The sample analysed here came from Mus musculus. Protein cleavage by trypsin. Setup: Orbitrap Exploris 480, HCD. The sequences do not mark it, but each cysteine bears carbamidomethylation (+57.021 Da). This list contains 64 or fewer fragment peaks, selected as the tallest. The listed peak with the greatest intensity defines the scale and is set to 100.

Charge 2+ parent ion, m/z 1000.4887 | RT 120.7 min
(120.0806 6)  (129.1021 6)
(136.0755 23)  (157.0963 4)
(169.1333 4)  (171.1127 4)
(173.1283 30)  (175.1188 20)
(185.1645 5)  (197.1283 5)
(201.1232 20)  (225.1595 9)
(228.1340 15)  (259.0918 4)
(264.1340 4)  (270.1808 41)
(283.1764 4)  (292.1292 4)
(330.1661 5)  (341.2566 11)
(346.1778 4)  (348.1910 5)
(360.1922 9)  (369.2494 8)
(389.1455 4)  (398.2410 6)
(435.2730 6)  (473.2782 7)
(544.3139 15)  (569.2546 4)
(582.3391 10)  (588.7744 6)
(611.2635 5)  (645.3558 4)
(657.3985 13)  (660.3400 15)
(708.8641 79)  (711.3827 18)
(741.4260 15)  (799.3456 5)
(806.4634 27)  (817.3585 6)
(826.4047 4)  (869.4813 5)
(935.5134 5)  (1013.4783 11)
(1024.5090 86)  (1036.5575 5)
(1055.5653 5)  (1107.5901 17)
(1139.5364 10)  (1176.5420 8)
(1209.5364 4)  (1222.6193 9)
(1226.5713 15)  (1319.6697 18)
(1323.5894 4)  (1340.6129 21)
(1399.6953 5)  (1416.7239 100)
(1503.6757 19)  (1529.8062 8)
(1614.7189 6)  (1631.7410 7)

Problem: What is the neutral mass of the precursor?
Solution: Mass (neutral) 1998.963 Da, computed as (m/z − 1.00728) × 2.

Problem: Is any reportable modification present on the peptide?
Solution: No modification to report.

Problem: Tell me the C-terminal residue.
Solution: That is arginine (R).

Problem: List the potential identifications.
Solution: VGLVQYNSDPTDEFFLR (99%)

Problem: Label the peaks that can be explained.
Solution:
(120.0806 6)[immonium F]  (129.1021 6)[a2]
(136.0755 23)[immonium Y]  (157.0963 4)[b2]
(169.1333 4)[unassigned]  (171.1127 4)[unassigned]
(173.1283 30)[unassigned]  (175.1188 20)[y1]
(185.1645 5)[unassigned]  (197.1283 5)[unassigned]
(201.1232 20)[unassigned]  (225.1595 9)[unassigned]
(228.1340 15)[unassigned]  (259.0918 4)[unassigned]
(264.1340 4)[unassigned]  (270.1808 41)[b3]
(283.1764 4)[unassigned]  (292.1292 4)[unassigned]
(330.1661 5)[unassigned]  (341.2566 11)[a4]
(346.1778 4)[unassigned]  (348.1910 5)[unassigned]
(360.1922 9)[unassigned]  (369.2494 8)[b4]
(389.1455 4)[unassigned]  (398.2410 6)[int. GLVQ]
(435.2730 6)[y3]  (473.2782 7)[unassigned]
(544.3139 15)[unassigned]  (569.2546 4)[unassigned]
(582.3391 10)[y4]  (588.7744 6)[unassigned]
(611.2635 5)[unassigned]  (645.3558 4)[unassigned]
(657.3985 13)[unassigned]  (660.3400 15)[unassigned]
(708.8641 79)[unassigned]  (711.3827 18)[y5]
(741.4260 15)[unassigned]  (799.3456 5)[unassigned]
(806.4634 27)[unassigned]  (817.3585 6)[unassigned]
(826.4047 4)[y6]  (869.4813 5)[unassigned]
(935.5134 5)[unassigned]  (1013.4783 11)[unassigned]
(1024.5090 86)[y8]  (1036.5575 5)[unassigned]
(1055.5653 5)[unassigned]  (1107.5901 17)[unassigned]
(1139.5364 10)[y9]  (1176.5420 8)[unassigned]
(1209.5364 4)[y10-NH3]  (1222.6193 9)[unassigned]
(1226.5713 15)[y10]  (1319.6697 18)[unassigned]
(1323.5894 4)[y11-NH3]  (1340.6129 21)[y11]
(1399.6953 5)[unassigned]  (1416.7239 100)[unassigned]
(1503.6757 19)[y12]  (1529.8062 8)[unassigned]
(1614.7189 6)[y13-NH3]  (1631.7410 7)[y13]